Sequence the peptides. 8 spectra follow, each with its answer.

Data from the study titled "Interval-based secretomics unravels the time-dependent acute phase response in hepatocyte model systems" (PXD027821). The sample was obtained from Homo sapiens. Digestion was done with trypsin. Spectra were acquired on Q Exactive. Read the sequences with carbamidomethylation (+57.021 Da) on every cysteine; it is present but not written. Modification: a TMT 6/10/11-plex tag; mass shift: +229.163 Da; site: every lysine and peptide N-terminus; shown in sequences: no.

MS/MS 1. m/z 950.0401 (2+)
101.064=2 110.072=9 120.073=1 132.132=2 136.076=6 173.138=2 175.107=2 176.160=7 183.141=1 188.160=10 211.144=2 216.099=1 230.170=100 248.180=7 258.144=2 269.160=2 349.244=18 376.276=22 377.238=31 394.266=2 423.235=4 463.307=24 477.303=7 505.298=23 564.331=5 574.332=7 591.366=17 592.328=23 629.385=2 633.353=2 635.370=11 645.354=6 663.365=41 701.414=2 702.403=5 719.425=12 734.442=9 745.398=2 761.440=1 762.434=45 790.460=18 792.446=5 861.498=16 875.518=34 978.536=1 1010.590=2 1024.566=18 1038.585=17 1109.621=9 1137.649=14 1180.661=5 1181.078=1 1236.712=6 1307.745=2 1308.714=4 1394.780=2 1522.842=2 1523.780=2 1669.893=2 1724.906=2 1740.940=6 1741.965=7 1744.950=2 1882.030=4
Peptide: FQSAVLYAAQQSK (0.99)
Chemical formula: C81[13C]8H141N19[15N]2O24
Explained peaks:
101.064=2(?) 110.072=9(?) 120.073=1(?) 132.132=2(?) 136.076=6(imm Y) 173.138=2(?) 175.107=2(?) 176.160=7(?) 183.141=1(?) 188.160=10(?) 211.144=2(?) 216.099=1(internal-QS) 230.170=100(cleaved tag) 248.180=7(?) 258.144=2(internal-SAV) 269.160=2(?) 349.244=18(a1) 376.276=22(y1) 377.238=31(b1) 394.266=2(?) 423.235=4(?) 463.307=24(y2) 477.303=7(a2) 505.298=23(b2) 564.331=5(a3) 574.332=7(?) 591.366=17(y3) 592.328=23(b3) 629.385=2(?) 633.353=2(?) 635.370=11(a4) 645.354=6(b4-18) 663.365=41(b4) 701.414=2(y4-18) 702.403=5(y4-17) 719.425=12(y4) 734.442=9(a5) 745.398=2(?) 761.440=1(?) 762.434=45(b5) 790.460=18(y5) 792.446=5(?) 861.498=16(y6) 875.518=34(b6) 978.536=1(?) 1010.590=2(a7) 1024.566=18(y7) 1038.585=17(b7) 1109.621=9(b8) 1137.649=14(y8) 1180.661=5(b9) 1181.078=1(?) 1236.712=6(y9) 1307.745=2(y10) 1308.714=4(b10) 1394.780=2(y11) 1522.842=2(y12) 1523.780=2(?) 1669.893=2(?) 1724.906=2(?) 1740.940=6(?) 1741.965=7(?) 1744.950=2(?) 1882.030=4(?)

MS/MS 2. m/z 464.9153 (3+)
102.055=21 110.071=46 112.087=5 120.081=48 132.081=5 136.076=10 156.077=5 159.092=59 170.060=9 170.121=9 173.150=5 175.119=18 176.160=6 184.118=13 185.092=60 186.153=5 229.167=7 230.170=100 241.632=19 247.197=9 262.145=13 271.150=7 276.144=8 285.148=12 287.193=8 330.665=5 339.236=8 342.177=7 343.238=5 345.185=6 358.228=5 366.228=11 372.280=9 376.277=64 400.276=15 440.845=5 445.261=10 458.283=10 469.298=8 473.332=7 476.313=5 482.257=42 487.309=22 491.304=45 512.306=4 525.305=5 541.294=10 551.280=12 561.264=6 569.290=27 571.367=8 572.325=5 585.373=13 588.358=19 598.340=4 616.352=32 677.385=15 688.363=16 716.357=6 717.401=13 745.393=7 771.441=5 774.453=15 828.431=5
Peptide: HDSFWDK (0.99)
Chemical formula: C59[13C]8H95N13[15N]2O17
Explained peaks:
102.055=21(?) 110.071=46(imm H) 112.087=5(?) 120.081=48(imm F) 132.081=5(?) 136.076=10(?) 156.077=5(?) 159.092=59(imm W) 170.060=9(?) 170.121=9(?) 173.150=5(?) 175.119=18(?) 176.160=6(?) 184.118=13(b1^2) 185.092=60(?) 186.153=5(?) 229.167=7(?) 230.170=100(cleaved tag) 241.632=19(b2^2) 247.197=9(?) 262.145=13(?) 271.150=7(?) 276.144=8(b3-18^2) 285.148=12(b3^2) 287.193=8(?) 330.665=5(?) 339.236=8(a1) 342.177=7(?) 343.238=5(?) 345.185=6(?) 358.228=5(?) 366.228=11(?) 372.280=9(?) 376.277=64(y1) 400.276=15(?) 440.845=5(?) 445.261=10(?) 458.283=10(?) 469.298=8(?) 473.332=7(?) 476.313=5(?) 482.257=42(b2) 487.309=22(?) 491.304=45(y2) 512.306=4(?) 525.305=5(?) 541.294=10(a3) 551.280=12(b3-18) 561.264=6(?) 569.290=27(b3) 571.367=8(?) 572.325=5(?) 585.373=13(?) 588.358=19(?) 598.340=4(?) 616.352=32(?) 677.385=15(y3) 688.363=16(a4) 716.357=6(b4) 717.401=13(?) 745.393=7(?) 771.441=5(?) 774.453=15(?) 828.431=5(?)

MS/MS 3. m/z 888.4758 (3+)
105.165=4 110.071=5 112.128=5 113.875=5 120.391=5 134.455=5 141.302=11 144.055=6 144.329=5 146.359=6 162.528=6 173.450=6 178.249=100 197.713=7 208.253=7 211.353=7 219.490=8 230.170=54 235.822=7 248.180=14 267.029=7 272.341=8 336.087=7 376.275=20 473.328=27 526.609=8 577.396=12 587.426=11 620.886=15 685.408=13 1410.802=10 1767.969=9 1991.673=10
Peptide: KPLSLAGDEETECQSSPK (0.90)
Chemical formula: C105[13C]12H194N25[15N]3O39S
Explained peaks:
105.165=4(?) 110.071=5(?) 112.128=5(?) 113.875=5(?) 120.391=5(?) 134.455=5(?) 141.302=11(?) 144.055=6(?) 144.329=5(?) 146.359=6(?) 162.528=6(?) 173.450=6(?) 178.249=100(?) 197.713=7(?) 208.253=7(?) 211.353=7(?) 219.490=8(?) 230.170=54(cleaved tag) 235.822=7(?) 248.180=14(?) 267.029=7(?) 272.341=8(?) 336.087=7(?) 376.275=20(y1) 473.328=27(y2) 526.609=8(?) 577.396=12(?) 587.426=11(b1) 620.886=15(b8^2) 685.408=13(b9^2) 1410.802=10(?) 1767.969=9(?) 1991.673=10(?)

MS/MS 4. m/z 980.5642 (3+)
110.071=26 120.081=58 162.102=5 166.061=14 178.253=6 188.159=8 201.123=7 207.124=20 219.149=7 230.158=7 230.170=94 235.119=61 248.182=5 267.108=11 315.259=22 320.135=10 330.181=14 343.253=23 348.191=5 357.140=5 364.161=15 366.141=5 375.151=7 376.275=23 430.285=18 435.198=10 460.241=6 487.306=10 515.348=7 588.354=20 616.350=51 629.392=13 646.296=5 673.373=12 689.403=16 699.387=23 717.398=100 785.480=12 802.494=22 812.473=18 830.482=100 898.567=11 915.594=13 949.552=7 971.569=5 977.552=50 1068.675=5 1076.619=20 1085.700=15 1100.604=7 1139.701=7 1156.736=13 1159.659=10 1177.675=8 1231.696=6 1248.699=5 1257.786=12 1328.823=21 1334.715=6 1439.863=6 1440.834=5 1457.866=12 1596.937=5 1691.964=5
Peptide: ISGETIFVTAPHEATAGIIGVNRK (0.99)
Chemical formula: C126[13C]8H221N33[15N]2O38
Explained peaks:
110.071=26(imm H) 120.081=58(imm F) 162.102=5(?) 166.061=14(?) 178.253=6(?) 188.159=8(?) 201.123=7(internal-VT) 207.124=20(internal-PH-28) 219.149=7(?) 230.158=7(?) 230.170=94(cleaved tag) 235.119=61(internal-PH) 248.182=5(?) 267.108=11(internal-HE) 315.259=22(a1) 320.135=10(?) 330.181=14(internal-FVT-18) 343.253=23(b1) 348.191=5(internal-FVT) 357.140=5(?) 364.161=15(internal-PHE) 366.141=5(?) 375.151=7(internal-SGET) 376.275=23(y1) 430.285=18(b2) 435.198=10(internal-APHE) 460.241=6(?) 487.306=10(b3) 515.348=7(y2-17) 588.354=20(a4) 616.350=51(b4) 629.392=13(y10^2) 646.296=5(?) 673.373=12(?) 689.403=16(a5) 699.387=23(b5-18) 717.398=100(b5) 785.480=12(y5-17) 802.494=22(?) 812.473=18(b6-18) 830.482=100(b6) 898.567=11(y6-17) 915.594=13(y6) 949.552=7(a7) 971.569=5(?) 977.552=50(b7) 1068.675=5(y8-17) 1076.619=20(b8) 1085.700=15(y8) 1100.604=7(?) 1139.701=7(y9-17) 1156.736=13(y9) 1159.659=10(b9-18) 1177.675=8(b9) 1231.696=6(?) 1248.699=5(b10) 1257.786=12(y10) 1328.823=21(y11) 1334.715=6(?) 1439.863=6(y12-18) 1440.834=5(y12-17) 1457.866=12(y12) 1596.937=5(?) 1691.964=5(y14)

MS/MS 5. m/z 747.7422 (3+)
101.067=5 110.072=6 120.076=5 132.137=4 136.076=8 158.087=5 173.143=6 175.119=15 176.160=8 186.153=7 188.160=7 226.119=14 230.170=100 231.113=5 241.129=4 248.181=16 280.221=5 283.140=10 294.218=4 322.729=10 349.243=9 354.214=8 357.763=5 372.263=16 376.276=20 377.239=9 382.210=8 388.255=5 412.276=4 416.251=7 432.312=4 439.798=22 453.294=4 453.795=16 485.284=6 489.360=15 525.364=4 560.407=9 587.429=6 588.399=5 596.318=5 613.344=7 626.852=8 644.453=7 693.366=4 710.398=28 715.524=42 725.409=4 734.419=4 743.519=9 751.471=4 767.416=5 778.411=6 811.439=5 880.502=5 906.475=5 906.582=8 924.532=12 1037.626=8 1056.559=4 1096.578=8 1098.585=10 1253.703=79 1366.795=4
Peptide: KGVYMTDITPQGVAM[+15.9949]R (0.99)
Chemical formula: C92[13C]8H167N23[15N]2O28S2
Explained peaks:
101.067=5(?) 110.072=6(?) 120.076=5(?) 132.137=4(?) 136.076=8(imm Y) 158.087=5(?) 173.143=6(?) 175.119=15(y1) 176.160=8(?) 186.153=7(?) 188.160=7(?) 226.119=14(?) 230.170=100(cleaved tag) 231.113=5(?) 241.129=4(?) 248.181=16(?) 280.221=5(?) 283.140=10(internal-PQG) 294.218=4(b1^2) 322.729=10(b2^2) 349.243=9(?) 354.214=8(?) 357.763=5(?) 372.263=16(b3^2) 376.276=20(?) 377.239=9(?) 382.210=8(internal-PQGV) 388.255=5(?) 412.276=4(?) 416.251=7(?) 432.312=4(?) 439.798=22(?) 453.294=4(?) 453.795=16(b4^2) 485.284=6(y5-64) 489.360=15(?) 525.364=4(?) 560.407=9(?) 587.429=6(b1) 588.399=5(?) 596.318=5(?) 613.344=7(y6-64) 626.852=8(?) 644.453=7(b2) 693.366=4(?) 710.398=28(y7-64) 715.524=42(a3) 725.409=4(b9-18^2) 734.419=4(b9^2) 743.519=9(b3) 751.471=4(?) 767.416=5(?) 778.411=6(?) 811.439=5(y8-64) 880.502=5(?) 906.475=5(?) 906.582=8(b4) 924.532=12(y9-64) 1037.626=8(b5) 1056.559=4(?) 1096.578=8(?) 1098.585=10(?) 1253.703=79(b7) 1366.795=4(?)

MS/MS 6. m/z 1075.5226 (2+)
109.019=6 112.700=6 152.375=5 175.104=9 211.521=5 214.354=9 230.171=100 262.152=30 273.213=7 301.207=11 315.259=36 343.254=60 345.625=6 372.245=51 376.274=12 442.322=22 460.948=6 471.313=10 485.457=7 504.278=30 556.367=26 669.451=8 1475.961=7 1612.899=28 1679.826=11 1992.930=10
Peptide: LVNLADCLCNEDLESR (0.90)
Chemical formula: C85[13C]4H149N24[15N]O32S2
Explained peaks:
109.019=6(?) 112.700=6(?) 152.375=5(?) 175.104=9(?) 211.521=5(?) 214.354=9(?) 230.171=100(cleaved tag) 262.152=30(y2) 273.213=7(?) 301.207=11(?) 315.259=36(a1) 343.254=60(b1) 345.625=6(?) 372.245=51(?) 376.274=12(?) 442.322=22(b2) 460.948=6(?) 471.313=10(?) 485.457=7(?) 504.278=30(y4) 556.367=26(b3) 669.451=8(b4) 1475.961=7(?) 1612.899=28(?) 1679.826=11(?) 1992.930=10(?)

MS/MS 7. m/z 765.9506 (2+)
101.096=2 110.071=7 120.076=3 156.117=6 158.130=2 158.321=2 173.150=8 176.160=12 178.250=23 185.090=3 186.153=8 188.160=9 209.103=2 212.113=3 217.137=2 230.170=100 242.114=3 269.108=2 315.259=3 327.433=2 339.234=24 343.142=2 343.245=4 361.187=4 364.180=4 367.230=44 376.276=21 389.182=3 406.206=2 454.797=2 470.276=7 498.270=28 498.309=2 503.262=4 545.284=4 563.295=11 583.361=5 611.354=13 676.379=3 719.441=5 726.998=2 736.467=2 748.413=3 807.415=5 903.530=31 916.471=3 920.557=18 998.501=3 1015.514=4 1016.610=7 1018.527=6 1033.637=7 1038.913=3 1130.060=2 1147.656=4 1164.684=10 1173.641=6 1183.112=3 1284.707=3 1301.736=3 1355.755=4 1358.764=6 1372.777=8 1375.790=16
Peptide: HMLPSGFRK (0.95)
Chemical formula: C64[13C]8H117N17[15N]2O15S
Explained peaks:
101.096=2(?) 110.071=7(imm H) 120.076=3(?) 156.117=6(?) 158.130=2(?) 158.321=2(?) 173.150=8(?) 176.160=12(?) 178.250=23(?) 185.090=3(?) 186.153=8(?) 188.160=9(?) 209.103=2(?) 212.113=3(?) 217.137=2(?) 230.170=100(cleaved tag) 242.114=3(internal-PSG) 269.108=2(?) 315.259=3(?) 327.433=2(?) 339.234=24(a1) 343.142=2(?) 343.245=4(?) 361.187=4(?) 364.180=4(?) 367.230=44(b1) 376.276=21(y1) 389.182=3(internal-PSGF) 406.206=2(?) 454.797=2(?) 470.276=7(a2) 498.270=28(b2) 498.309=2(?) 503.262=4(?) 545.284=4(internal-PSGFR) 563.295=11(?) 583.361=5(a3) 611.354=13(b3) 676.379=3(?) 719.441=5(y4-17) 726.998=2(?) 736.467=2(y4) 748.413=3(?) 807.415=5(?) 903.530=31(y6-17) 916.471=3(?) 920.557=18(y6) 998.501=3(?) 1015.514=4(?) 1016.610=7(y7-17) 1018.527=6(?) 1033.637=7(y7) 1038.913=3(?) 1130.060=2(?) 1147.656=4(y8-17) 1164.684=10(y8) 1173.641=6(?) 1183.112=3(?) 1284.707=3(?) 1301.736=3(?) 1355.755=4(?) 1358.764=6(?) 1372.777=8(?) 1375.790=16(?)

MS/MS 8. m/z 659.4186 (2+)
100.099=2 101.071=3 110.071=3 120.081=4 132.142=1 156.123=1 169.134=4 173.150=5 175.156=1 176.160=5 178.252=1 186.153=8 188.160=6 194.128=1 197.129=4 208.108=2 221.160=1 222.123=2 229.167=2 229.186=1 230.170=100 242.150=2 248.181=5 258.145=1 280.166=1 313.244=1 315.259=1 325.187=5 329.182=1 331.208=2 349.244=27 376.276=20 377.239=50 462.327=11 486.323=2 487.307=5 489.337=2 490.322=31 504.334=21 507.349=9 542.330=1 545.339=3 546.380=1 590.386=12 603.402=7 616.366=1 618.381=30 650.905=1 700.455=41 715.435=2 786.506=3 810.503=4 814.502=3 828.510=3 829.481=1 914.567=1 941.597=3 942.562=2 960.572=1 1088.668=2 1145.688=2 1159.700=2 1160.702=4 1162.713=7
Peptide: FLQPVQK (0.99)
Chemical formula: C57[13C]8H106N12[15N]2O14
Explained peaks:
100.099=2(?) 101.071=3(imm Q) 110.071=3(?) 120.081=4(imm F) 132.142=1(?) 156.123=1(?) 169.134=4(internal-PV-28) 173.150=5(?) 175.156=1(?) 176.160=5(?) 178.252=1(?) 186.153=8(?) 188.160=6(?) 194.128=1(?) 197.129=4(internal-PV) 208.108=2(?) 221.160=1(?) 222.123=2(?) 229.167=2(?) 229.186=1(?) 230.170=100(cleaved tag) 242.150=2(internal-LQ) 248.181=5(?) 258.145=1(?) 280.166=1(?) 313.244=1(?) 315.259=1(?) 325.187=5(internal-QPV) 329.182=1(?) 331.208=2(?) 349.244=27(a1) 376.276=20(y1) 377.239=50(b1) 462.327=11(a2) 486.323=2(y2-18) 487.307=5(y2-17) 489.337=2(?) 490.322=31(b2) 504.334=21(y2) 507.349=9(?) 542.330=1(?) 545.339=3(?) 546.380=1(?) 590.386=12(a3) 603.402=7(y3) 616.366=1(?) 618.381=30(b3) 650.905=1(prec-17^2) 700.455=41(y4) 715.435=2(b4) 786.506=3(a5) 810.503=4(?) 814.502=3(b5) 828.510=3(y5) 829.481=1(?) 914.567=1(a6) 941.597=3(y6) 942.562=2(b6) 960.572=1(?) 1088.668=2(?) 1145.688=2(?) 1159.700=2(?) 1160.702=4(?) 1162.713=7(?)